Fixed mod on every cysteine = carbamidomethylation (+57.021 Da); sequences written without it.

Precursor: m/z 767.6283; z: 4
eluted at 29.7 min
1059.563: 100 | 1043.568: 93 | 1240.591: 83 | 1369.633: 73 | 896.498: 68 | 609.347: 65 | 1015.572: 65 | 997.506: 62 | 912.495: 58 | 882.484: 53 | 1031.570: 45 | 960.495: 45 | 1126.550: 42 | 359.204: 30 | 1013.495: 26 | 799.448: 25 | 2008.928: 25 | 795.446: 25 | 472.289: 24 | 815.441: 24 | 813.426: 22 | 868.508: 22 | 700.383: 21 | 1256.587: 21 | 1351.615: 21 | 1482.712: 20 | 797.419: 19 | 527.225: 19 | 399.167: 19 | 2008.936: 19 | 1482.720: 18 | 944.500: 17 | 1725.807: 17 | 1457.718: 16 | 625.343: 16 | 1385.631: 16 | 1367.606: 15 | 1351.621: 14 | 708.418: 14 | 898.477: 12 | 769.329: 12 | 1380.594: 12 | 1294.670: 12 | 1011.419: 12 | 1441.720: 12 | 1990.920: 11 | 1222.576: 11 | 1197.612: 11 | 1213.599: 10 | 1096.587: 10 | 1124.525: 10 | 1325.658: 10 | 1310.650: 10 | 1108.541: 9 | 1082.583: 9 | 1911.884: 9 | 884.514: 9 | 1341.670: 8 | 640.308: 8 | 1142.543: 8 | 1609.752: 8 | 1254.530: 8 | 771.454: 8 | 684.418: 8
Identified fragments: no ion series assigned
Shortlist: not identified
Precursor neutral mass: 3066.484 Da

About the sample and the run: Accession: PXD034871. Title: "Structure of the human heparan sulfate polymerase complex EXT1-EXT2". Origin (species): Homo sapiens. Sample conditions: strain: FreeStyle 293-F; material: purified recombinant protein complex (EXT1-EXT2); genotype: co-expression of N-terminally truncated EXT1 and EXT2 (His-tagged, secreted); extract: in-gel trypsin digest. The sample was digested using trypsin. Instrument: Q Exactive.